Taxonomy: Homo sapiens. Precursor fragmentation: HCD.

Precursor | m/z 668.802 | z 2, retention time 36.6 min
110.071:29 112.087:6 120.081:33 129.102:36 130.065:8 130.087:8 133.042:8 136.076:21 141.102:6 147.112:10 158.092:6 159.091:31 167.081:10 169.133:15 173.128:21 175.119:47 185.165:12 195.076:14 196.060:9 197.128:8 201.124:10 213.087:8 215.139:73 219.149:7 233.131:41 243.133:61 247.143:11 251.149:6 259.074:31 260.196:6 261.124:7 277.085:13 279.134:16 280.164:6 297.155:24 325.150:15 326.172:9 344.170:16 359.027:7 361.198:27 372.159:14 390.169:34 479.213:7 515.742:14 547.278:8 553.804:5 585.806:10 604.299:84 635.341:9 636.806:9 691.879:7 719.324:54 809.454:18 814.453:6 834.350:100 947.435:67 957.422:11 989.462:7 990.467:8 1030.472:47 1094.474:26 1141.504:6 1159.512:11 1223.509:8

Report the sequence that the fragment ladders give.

The precursor, m/z 668.802 with charge state 2+, has neutral mass 1335.589 Da.

Reading the y ions from the C-terminus, with water plus a proton (19.018) as the start:
y1 175.119: +156.101 = R
y2 361.198: +186.079 = W
y3 547.278: +186.080 = W
y4 604.299: +57.021 = G
y5 719.324: +115.025 = D
y6 834.350: +115.026 = D
y7 947.435: +113.085 = L/I
y8 1094.474: +147.039 = M(+15.99)
y9 1223.509: +129.035 = E
Whole peptide (MH+) minus the last y ion: 113.09 = L/I

b fragments, read from the N-terminus, starting with one proton (1.007):
b2 243.133: +242.126 = tentatively E + L/I, or K + N, order unknown
b3 390.169: +147.036 = M(+15.99)

So the match is IEM[Oxidation]IDDGWWR, and its mass works out to 1335.592 Da. The mass differences alone cannot distinguish L from I.

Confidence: 99%
Peak labels: y1 at 175.119, y2 at 361.198, y3 at 547.278, y4 at 604.299, y5 at 719.324, y6 at 834.350, y7 at 947.435, y8 at 1094.474, y9 at 1223.509, b2 at 243.133, b3 at 390.169, y1-NH3 at 158.092, y2-NH3 at 344.170, y8-CH4SO at 1030.472, y9-CH4SO at 1159.512, b3-CH4SO at 326.172, b3-H2O at 372.159, a2 at 215.139, precursor-CH4SO 2+ at 636.806, internal-M[Oxidation]I-CO at 233.131, internal-EM[Oxidation]-H2O at 259.074, internal-M[Oxidation]I at 261.124, internal-EM[Oxidation] at 277.085, imm. R-NH3 at 112.087, imm. W at 159.091